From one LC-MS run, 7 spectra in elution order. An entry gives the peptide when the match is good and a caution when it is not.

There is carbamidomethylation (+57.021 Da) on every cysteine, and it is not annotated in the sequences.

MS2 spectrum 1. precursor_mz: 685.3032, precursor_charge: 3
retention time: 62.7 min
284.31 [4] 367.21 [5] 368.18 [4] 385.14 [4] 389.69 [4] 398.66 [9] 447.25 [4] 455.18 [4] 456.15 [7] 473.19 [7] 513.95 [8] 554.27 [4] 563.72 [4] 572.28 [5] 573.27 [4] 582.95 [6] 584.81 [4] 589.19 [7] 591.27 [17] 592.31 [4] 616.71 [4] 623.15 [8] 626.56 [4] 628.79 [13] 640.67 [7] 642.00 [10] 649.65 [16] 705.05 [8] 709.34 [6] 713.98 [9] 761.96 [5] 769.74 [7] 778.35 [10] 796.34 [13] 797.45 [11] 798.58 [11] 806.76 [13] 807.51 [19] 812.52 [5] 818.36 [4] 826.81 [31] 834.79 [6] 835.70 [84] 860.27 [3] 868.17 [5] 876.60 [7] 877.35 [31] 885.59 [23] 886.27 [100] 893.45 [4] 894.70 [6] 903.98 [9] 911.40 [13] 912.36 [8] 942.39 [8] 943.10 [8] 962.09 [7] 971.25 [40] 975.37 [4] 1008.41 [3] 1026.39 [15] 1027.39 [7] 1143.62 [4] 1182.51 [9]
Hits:
#1 IGITGGEEDGVDN[+0.9840]SHVSHTE (0.99)
Fragment matches:
473.19: y4
709.34: y6
796.34: y7
398.66: y7^2+
911.40: y8
1026.39: y9
513.95: y9^2+
1182.51: y11
649.65: y12^2+
713.98: y13^2+
806.76: y15^2+
835.70: y16^2+
886.27: y17^2+
942.39: y18^2+
628.79: y18^3+
971.25: y19^2+
284.31: b3
1143.62: b12
455.18: y4-H2O
893.45: y8-H2O
1008.41: y9-H2O
367.21: b4-H2O
778.35: y14^2+ or y7-H2O
877.35: y17-H2O^2+ or y17-NH3^2+
912.36: y8 iso1
1027.39: y9 iso1

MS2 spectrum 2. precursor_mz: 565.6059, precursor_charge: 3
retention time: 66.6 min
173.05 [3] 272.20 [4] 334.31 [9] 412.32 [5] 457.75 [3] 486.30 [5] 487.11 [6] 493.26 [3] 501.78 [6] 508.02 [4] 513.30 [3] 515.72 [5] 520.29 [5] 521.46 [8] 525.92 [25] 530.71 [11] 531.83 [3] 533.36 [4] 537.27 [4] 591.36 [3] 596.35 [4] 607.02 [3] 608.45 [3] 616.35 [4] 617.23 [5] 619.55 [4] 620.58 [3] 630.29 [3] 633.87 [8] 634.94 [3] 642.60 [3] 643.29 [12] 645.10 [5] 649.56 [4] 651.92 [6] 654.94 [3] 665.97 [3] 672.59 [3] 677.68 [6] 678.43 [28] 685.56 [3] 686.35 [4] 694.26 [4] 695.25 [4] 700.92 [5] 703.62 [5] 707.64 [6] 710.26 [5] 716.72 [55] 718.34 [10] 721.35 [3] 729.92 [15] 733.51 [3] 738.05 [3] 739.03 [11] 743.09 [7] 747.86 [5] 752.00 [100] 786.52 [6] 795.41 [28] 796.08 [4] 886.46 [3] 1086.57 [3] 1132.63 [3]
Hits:
#1 SLAVDKHYGDPTFASS (0.99)
Fragment matches:
747.86: y14^2+
272.20: b3
457.75: b8^2+
1086.57: b10
643.29: b12^2+
716.72: b13^2+
752.00: b14^2+
591.36: y6-H2O
739.03: y14-H2O^2+
173.05: a2
530.71: b15^3+ or y15-H2O^3+
795.41: b15^2+ or y15-H2O^2+

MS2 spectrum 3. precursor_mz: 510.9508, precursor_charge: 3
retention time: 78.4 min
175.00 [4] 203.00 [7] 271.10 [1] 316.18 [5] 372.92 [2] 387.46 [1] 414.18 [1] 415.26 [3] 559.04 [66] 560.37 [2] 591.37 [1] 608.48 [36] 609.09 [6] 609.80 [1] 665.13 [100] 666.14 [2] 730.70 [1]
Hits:
#1 AMIVPGSGLVKKMAE (0.90)
Fragment matches:
559.04: y11^2+
608.48: y12^2+
665.13: y13^2+
203.00: b2
316.18: b3
415.26: b4
175.00: a2

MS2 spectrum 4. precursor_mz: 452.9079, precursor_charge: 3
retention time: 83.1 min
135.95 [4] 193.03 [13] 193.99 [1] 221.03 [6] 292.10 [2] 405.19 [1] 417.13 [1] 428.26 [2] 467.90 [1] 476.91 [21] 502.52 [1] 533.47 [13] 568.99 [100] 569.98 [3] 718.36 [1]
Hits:
#1 GYALPHAIMRLD (0.90)
Fragment matches:
718.36: y6
428.26: y7^2+
476.91: y8^2+
533.47: y9^2+
568.99: y10^2+
221.03: b2
292.10: b3
405.19: b4
193.03: a2
135.95: imm Y

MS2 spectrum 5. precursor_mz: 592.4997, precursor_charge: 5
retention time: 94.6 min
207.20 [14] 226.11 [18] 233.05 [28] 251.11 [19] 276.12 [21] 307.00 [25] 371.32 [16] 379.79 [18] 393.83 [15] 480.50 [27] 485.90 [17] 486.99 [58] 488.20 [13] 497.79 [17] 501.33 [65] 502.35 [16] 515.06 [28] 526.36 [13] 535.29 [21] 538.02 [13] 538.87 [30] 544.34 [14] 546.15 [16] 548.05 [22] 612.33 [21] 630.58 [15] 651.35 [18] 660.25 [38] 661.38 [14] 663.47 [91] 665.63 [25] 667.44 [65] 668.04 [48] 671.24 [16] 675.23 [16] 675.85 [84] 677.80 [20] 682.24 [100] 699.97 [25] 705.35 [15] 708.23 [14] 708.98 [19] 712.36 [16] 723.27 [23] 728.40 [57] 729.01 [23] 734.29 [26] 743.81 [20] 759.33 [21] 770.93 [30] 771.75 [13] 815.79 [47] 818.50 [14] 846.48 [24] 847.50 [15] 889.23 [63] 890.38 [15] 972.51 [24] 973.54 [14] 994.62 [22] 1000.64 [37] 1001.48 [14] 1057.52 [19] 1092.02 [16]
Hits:
#1 [+26.0157]-AYFKIHGEPLFSSHMLDLSEEPKKE (0.75)
#2 something unlisted (0.25)
Fragment matches:
276.12: y2
501.33: y4
759.33: y6
846.48: y7
728.40: y12^2+
815.79: y14^2+
889.23: y15^2+
663.47: y17^3+
770.93: y20^3+
393.83: b6^2+
972.51: b8
486.99: b8^2+
535.29: b9^2+
665.63: b11^2+
708.98: b12^2+
1000.64: b17^2+
667.44: b17^3+
734.29: b19^3+
612.33: y5-H2O
233.05: a2
538.02: y9^2+ or y14-H2O^3+
1057.52: y9-NH3 or b18^2+
502.35: y4 iso1
847.50: y7 iso1
973.54: b8 iso1

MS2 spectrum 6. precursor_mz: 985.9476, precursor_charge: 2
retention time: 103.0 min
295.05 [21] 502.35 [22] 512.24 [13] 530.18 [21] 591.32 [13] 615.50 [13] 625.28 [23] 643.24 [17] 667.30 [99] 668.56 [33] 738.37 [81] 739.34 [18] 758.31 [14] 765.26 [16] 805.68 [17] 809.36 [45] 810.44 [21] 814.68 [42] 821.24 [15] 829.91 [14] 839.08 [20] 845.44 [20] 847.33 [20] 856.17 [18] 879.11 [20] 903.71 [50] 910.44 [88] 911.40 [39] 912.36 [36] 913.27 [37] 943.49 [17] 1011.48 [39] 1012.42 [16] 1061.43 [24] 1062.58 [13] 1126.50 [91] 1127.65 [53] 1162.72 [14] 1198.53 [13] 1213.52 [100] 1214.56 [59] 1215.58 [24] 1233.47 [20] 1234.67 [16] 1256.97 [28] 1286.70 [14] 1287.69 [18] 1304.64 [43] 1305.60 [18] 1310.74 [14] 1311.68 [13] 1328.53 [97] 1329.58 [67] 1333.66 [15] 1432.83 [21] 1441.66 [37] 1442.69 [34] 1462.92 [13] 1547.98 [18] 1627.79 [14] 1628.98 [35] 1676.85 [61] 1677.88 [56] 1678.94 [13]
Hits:
#1 TIEWLDSN[+0.9840]TTAAKDEFE (0.98)
Fragment matches:
295.05: y2
667.30: y5
738.37: y6
809.36: y7
910.44: y8
1011.48: y9
1126.50: y10
1213.52: y11
1328.53: y12
1441.66: y13
1627.79: y14
814.68: y14^2+
879.11: y15^2+
530.18: b4
643.24: b5
758.31: b6
845.44: b7
1061.43: b9
1233.47: b11
1304.64: b12
1432.83: b13
1676.85: b15
839.08: b15^2+
512.24: b4-H2O
625.28: b5-H2O
943.49: b8-NH3
1286.70: b12-H2O
1287.69: b12-NH3
502.35: a4
739.34: y6 iso1
810.44: y7 iso1
911.40: y8 iso1
1012.42: y9 iso1
1062.58: b9 iso1
1127.65: y10 iso1
1214.56: y11 iso1
1234.67: b11 iso1
1305.60: b12 iso1
1329.58: y12 iso1
1442.69: y13 iso1
1677.88: b15 iso1

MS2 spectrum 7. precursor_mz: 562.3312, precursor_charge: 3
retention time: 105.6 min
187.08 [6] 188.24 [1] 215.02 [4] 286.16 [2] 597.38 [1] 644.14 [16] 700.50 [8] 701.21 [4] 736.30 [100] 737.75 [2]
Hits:
#1 TLALPFVFKAPIRPD (0.45)
#2 TIALPFVFKAPIRPD (0.45)
Leucine and isoleucine cannot be told apart here.
Fragment matches (best match):
597.38: y5
644.14: y11^2+
700.50: y12^2+
736.30: y13^2+
215.02: b2
286.16: b3
187.08: a2

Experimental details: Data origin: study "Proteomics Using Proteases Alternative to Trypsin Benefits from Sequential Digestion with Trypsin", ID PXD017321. The sample was prepared from Schizosaccharomyces pombe OY26. Acquisition details: instrument LTQ Orbitrap Elite, fragmentation CID. MS2 resolution: low (0.5 m/z tolerance).